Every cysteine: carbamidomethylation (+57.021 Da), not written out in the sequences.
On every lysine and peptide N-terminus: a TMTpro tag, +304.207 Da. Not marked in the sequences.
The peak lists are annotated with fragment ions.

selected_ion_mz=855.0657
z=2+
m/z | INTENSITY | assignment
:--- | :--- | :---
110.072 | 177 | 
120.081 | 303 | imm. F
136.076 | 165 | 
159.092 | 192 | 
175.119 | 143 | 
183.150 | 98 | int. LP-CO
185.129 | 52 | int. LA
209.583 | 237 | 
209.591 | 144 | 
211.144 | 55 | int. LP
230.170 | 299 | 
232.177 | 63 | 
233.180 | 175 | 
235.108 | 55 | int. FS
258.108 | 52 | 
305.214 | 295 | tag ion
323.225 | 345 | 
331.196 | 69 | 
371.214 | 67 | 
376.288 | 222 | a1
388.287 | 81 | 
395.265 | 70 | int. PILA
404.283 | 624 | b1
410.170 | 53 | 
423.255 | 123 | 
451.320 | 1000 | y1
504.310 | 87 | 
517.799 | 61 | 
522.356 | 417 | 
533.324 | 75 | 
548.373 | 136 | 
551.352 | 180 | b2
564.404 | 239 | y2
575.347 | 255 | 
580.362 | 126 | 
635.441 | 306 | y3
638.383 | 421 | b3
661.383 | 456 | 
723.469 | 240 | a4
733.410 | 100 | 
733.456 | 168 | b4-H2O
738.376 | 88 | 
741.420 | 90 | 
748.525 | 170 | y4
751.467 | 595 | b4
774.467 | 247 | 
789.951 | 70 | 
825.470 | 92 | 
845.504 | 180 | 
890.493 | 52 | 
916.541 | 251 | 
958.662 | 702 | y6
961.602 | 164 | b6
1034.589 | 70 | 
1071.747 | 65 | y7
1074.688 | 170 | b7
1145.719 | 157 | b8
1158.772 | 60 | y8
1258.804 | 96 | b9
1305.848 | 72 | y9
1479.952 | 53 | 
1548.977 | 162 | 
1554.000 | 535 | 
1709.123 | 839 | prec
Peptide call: VFSLPILAIK
Probability correct: 99%
Molecular formula: C71[13C]14H143N13[15N]4O18
Monoisotopic mass: 1708.1148 Da
Source protein: LOW QUALITY PROTEIN: coiled-coil domain-containing protein 141 (CCDC141, A0A9F2N2T5)
Protein positions: 384-393
Species: Python bivittatus
Residues whose order the peaks leave open: P5-I6

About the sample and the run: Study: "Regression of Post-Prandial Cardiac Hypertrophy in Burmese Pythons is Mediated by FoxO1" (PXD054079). The sample derives from Python bivittatus. Ventricle lysed in SDS buffer, reduced/alkylated, SP3 digestion with Lys-C/trypsin, TMTpro 16-plex labelling, high-pH reversed-phase fractionation into 12 fractions, nano C18 LC on Q Exactive HF-X, HCD MS2 data-dependent top-15. Sample conditions: material: heart ventricle tissue; mixed: pooled feeding timepoints (TMT multiplex). Proteolysis: trypsin. The instrument was Q Exactive HF-X. Peaks come from MaxQuant's processed lists, in which most multiply charged fragments are given as 1+.